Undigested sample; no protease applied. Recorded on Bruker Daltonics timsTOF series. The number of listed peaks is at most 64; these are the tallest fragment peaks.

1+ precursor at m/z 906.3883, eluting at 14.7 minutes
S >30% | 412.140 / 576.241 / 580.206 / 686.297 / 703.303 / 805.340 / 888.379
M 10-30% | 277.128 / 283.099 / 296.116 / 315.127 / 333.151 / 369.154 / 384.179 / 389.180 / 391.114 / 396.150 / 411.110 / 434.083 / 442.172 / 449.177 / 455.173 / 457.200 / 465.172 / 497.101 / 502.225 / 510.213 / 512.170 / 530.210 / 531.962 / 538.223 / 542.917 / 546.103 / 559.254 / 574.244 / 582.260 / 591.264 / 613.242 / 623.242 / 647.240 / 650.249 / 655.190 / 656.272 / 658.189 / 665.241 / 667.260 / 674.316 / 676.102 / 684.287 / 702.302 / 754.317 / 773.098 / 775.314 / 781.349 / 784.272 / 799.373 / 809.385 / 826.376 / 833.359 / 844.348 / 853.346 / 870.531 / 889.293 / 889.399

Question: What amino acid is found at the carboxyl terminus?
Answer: W, that is, tryptophan.

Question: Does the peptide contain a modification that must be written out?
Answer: No, there is none to report.

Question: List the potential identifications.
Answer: TTQGGGEAW
Estimated confidence: 98%

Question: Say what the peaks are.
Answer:
y6+	576.241
y8+	805.340
b6+	502.225
b8+	702.302
y7-H2O+	686.297
b7-H2O+	613.242
b8-H2O+	684.287
a8+	674.316
parent-H2O+	888.379
parent-NH3+	889.399
internal GGEA	315.127

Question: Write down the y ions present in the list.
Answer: y6 and y8.

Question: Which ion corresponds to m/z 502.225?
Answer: The annotation at m/z 502.225 is b6+, which stands for the first 6 residues (TTQGGG), charge 1+.